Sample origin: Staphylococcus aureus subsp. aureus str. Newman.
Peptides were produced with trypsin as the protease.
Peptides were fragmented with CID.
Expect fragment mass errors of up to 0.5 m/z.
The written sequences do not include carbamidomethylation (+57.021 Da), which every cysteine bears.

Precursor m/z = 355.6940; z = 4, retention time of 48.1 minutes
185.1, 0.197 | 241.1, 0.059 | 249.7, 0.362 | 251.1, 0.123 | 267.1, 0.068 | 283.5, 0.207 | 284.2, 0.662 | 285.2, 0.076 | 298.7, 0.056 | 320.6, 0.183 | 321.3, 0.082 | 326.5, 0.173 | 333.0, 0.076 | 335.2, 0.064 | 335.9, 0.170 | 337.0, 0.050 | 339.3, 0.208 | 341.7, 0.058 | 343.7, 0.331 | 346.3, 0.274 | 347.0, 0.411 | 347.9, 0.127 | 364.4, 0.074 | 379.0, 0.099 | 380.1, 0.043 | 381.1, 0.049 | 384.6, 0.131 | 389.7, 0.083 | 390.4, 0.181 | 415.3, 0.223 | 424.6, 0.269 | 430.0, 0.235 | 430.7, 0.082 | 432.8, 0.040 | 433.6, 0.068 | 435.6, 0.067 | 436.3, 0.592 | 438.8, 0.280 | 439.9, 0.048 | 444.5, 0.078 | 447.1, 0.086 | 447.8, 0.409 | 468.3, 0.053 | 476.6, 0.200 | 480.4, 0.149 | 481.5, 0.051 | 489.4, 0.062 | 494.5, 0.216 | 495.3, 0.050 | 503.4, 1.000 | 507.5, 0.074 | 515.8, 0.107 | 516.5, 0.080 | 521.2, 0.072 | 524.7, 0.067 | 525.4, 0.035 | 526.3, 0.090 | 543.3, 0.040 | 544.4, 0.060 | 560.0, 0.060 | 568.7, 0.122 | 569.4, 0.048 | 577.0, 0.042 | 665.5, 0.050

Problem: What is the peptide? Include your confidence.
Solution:
1. LHQFDK[Label:13C(6)15N(2)]VEMVR[Label:13C(6)15N(4)] (almost certain)

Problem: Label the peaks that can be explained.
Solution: y1 at 185.1, b2 at 251.1, y2 at 284.2, b5++ at 321.3, b3 at 379.0, y6++ at 390.4, y3 at 415.3, y10+++ at 436.3, b7++ or y7-H2O++ at 438.8, y7++ at 447.8, b8++ at 503.4, y8++ at 521.2, b4 at 526.3, y4 at 544.4, b9++ at 568.7

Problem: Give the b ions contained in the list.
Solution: b2, b3, b4, b5, b8 and b9.

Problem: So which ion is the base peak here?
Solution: Peak at m/z 503.4, assigned b8++: the first 8 residues (LHQFDKVE), charge 2+.

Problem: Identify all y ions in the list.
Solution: y1, y2, y3, y4, y6, y7, y8 and y10.